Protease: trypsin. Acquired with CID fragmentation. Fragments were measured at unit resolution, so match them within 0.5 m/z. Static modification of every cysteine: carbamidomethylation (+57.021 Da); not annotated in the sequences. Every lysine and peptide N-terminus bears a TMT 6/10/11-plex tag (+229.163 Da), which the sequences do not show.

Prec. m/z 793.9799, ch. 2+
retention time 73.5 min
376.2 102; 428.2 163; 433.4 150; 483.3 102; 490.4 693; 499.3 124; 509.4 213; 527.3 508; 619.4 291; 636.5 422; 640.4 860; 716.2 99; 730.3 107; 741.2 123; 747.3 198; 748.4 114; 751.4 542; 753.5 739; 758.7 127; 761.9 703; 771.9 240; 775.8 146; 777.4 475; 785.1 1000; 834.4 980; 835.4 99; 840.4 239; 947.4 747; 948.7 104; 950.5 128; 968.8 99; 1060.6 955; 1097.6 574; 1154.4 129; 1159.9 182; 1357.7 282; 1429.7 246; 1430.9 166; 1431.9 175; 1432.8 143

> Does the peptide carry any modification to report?
No, nothing to report.

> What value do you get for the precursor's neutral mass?
Neutral mass = 2 × (m/z − 1.00728) = 1585.945 Da.

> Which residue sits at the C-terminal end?
Lysine [K].

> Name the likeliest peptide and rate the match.
PTVIISQEGGK
How sure: 0.99

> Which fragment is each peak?
785.1 = prec-H2O(2+), 834.4 = y6, 1060.6 = y8, 640.4 = b4, 947.4 = y7, 753.5 = b5, 490.4 = y3, 1097.6 = b8, 527.3 = b3, 619.4 = y4, 840.4 = b6, 509.4 = b3-H2O, 747.3 = y5, 428.2 = b2, 433.4 = y2, 499.3 = a3, 748.4 = y5 iso1, 376.2 = y1, 835.4 = y6 iso1